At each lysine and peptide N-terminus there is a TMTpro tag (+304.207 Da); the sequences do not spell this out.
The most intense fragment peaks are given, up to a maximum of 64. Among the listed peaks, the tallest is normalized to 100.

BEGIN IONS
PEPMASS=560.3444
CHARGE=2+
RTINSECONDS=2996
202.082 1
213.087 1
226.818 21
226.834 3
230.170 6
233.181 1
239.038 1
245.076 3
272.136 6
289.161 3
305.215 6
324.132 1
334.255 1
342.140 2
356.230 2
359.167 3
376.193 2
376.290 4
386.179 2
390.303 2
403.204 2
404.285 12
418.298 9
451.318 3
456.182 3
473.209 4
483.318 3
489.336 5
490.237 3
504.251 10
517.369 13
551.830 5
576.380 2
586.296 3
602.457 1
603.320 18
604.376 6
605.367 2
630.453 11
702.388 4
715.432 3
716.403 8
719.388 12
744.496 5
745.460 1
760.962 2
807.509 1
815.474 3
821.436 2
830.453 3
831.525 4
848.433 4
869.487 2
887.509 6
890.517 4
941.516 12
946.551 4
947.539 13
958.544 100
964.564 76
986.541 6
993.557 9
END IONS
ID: VLLNSNR - 0.99
Modifications: only the fixed ones | Chemical formula: C42[13C]7H87N13[15N]2O14 | Bonds covered: 5 of 6 | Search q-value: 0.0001 | Taxon: Bdellovibrio bacteriovorus | Measured neutral mass: 1118.674 Da
What each peak is: 289.16 y2; 376.19 y3; 490.24 y4; 603.32 y5; 716.40 y6; 404.29 b1; 517.37 b2; 630.45 b3; 744.50 b4; 831.53 b5; 272.14 y2-NH3; 359.17 y3-NH3; 473.21 y4-NH3; 586.30 y5-NH3; 376.29 a1; 602.46 a3; 551.83 p-NH3++; 305.22 cleaved tag
Another precursor seems to contribute: LADDEQVVTNGGR/3 at m/z 559.96, with 403.20 y4; 489.34 b2; 504.25 y5; 702.39 y7; 719.39 b4; 830.45 y8; 848.43 b5

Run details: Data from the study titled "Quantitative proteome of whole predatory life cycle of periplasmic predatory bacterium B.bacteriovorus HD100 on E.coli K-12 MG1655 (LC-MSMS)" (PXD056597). In terms of species, the sample is from Bdellovibrio bacteriovorus HD100. Experimental condition: strain: HD100 and K-12 MG1655; material: cell pellet; genotype: wild type; medium: Ca/HEPES buffer. Protease used: trypsin. The experiment used Orbitrap Fusion Lumos as its mass spectrometer.